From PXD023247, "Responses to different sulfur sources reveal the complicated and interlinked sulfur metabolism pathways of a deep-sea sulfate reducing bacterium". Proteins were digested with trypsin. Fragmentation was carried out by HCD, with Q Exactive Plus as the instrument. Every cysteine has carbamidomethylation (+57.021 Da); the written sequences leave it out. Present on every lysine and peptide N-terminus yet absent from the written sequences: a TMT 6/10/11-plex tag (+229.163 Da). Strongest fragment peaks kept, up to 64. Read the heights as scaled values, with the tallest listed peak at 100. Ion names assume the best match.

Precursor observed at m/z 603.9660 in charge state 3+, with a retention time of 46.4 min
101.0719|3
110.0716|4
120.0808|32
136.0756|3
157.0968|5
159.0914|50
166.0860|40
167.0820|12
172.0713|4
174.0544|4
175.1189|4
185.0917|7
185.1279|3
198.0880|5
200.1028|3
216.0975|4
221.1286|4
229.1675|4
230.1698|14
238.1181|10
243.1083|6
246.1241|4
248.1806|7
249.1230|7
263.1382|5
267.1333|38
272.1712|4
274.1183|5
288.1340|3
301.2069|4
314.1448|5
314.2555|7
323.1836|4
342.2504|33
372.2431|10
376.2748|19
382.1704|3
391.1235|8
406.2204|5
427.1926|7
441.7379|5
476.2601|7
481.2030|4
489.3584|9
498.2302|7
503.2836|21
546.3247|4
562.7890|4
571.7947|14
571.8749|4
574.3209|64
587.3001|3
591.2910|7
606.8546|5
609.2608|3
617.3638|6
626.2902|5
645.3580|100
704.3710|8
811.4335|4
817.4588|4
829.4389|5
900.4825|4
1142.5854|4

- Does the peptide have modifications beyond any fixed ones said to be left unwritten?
  No, none.

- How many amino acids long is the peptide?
  It has 16 residues.

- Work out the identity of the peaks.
  y1 +F (166.0860), y2 +T (267.1333), b1 +A (301.2069), b2 +A (372.2431), b3 +M (503.2836), b4 +A (574.3209), b5 +A (645.3580), b7 +PS (829.4389), b8 +A (900.4825), b11 +GNA (1142.5854), y2-H2O (249.1230), b7-H2O (811.4335), a4 (546.3247), a5 (617.3638), internal-PS-CO (157.0968), internal-PS-H2O (167.0820), internal-GN (172.0713), internal-PS (185.0917), internal-QS-H2O (198.0880), internal-AQ (200.1028), internal-QS (216.0975), internal-AGN (243.1083), internal-SW-CO (246.1241), internal-SW (274.1183), internal-WT (288.1340), internal-NAQ (314.1448), internal-PSAGN (427.1926), internal-PSAGNA (498.2302), immonium Q (101.0719), immonium F (120.0808), immonium W (159.0914), whole tag (230.1698)

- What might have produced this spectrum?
  AAMAAPSAGNAQSWTF
Estimated probability: 99%
Alternatives: none close

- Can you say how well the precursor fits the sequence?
  Taking 603.9646 as the calculated m/z, the error equals +2.4 ppm.

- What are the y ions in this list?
  y1 and y2.

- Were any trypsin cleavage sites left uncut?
  No, none.